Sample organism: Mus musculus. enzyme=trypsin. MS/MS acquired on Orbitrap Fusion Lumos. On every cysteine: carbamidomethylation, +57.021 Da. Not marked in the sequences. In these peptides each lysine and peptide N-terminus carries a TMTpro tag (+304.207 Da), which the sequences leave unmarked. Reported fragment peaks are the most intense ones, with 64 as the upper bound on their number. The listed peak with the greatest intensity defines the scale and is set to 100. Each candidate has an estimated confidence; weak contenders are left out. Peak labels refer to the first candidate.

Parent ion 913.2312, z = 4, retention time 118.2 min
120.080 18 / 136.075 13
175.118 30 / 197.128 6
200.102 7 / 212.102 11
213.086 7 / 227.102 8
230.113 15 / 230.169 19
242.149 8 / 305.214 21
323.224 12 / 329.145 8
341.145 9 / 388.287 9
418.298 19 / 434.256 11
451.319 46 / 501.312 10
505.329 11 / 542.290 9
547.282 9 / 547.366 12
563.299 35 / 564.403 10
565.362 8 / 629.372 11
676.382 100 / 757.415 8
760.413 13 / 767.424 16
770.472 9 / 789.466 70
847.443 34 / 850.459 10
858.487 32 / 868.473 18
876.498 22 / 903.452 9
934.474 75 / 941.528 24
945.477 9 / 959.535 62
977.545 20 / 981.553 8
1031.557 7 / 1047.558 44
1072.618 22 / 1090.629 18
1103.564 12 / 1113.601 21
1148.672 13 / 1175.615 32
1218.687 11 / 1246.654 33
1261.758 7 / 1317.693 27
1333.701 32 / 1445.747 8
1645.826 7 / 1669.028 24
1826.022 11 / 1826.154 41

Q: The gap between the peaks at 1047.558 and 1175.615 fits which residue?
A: The residue matching the gap of 128.057 is glutamine (Q), residue mass 128.059.

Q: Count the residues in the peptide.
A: The peptide has 30 residues.

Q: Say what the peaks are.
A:
175.118 y1 +R
501.312 y4 +QVV
629.372 y5 +Q
760.413 y6 +M
847.443 y7 +S
934.474 y8 +S
1047.558 y9 +L
1175.615 y10 +Q
1246.654 y11 +A
1317.693 y12 +A
1445.747 y13 +Q
1645.826 y15 +AE
434.256 b1 +E
563.299 b2 +E
676.382 b3 +L
789.466 b4 +I
876.498 b5 +S
977.545 b6 +T
1090.629 b7 +L
1218.687 b8 +Q
858.487 b5-H2O
959.535 b6-H2O
1072.618 b7-H2O
200.102 QA internal
212.102 QT-H2O internal
230.113 QT internal
242.149 LQ internal
329.145 QAE internal
305.214 cleaved tag

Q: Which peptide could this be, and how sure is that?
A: EELISTLQTQLSQTQAEQAAQLSSMQQVVR
Match confidence: 0.99

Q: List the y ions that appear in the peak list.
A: y1, y4, y5, y6, y7, y8, y9, y10, y11, y12, y13 and y15.

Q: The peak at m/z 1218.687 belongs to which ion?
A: The annotation at m/z 1218.687 is b8, which stands for the first 8 residues (EELISTLQ), charge 1+.

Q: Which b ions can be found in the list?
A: b1, b2, b3, b4, b5, b6, b7 and b8.

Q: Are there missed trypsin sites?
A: Missed cleavages: none.